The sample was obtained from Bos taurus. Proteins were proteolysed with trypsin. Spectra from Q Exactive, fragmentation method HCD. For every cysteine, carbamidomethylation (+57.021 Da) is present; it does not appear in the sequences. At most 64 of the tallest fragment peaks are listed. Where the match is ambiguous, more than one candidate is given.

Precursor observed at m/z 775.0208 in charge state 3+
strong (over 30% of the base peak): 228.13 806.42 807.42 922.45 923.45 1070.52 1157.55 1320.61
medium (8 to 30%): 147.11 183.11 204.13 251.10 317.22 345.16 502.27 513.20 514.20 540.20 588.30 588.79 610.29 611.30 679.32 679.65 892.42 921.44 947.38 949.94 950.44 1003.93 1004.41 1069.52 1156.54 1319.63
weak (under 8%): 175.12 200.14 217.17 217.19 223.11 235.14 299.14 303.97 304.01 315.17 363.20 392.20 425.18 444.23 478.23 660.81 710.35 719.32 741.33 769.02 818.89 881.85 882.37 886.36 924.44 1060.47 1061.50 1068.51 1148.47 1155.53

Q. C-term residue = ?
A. Lysine [K].

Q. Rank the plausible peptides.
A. TGEHDFGAAFDGDGDRNMILGK
Conf.: high, 99%

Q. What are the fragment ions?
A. 147.11 is y1, 204.13 is y2, 317.22 is y3, 425.18 is b4, 502.27 is y9(2+), 540.20 is b5, 588.30 is y11(2+), 679.32 is y19(3+), 679.65 is y19(3+) M+1, 741.33 is y21(3+), 769.02 is precursor-18(3+), 818.89 is y16(2+), 881.85 is b17(2+), 886.36 is b9, 892.42 is y17(2+), 947.38 is b18(2+), 949.94 is y18(2+), 950.44 is y18(2+) M+1, 1003.93 is b19(2+), 1060.47 is b20(2+), 1148.47 is b11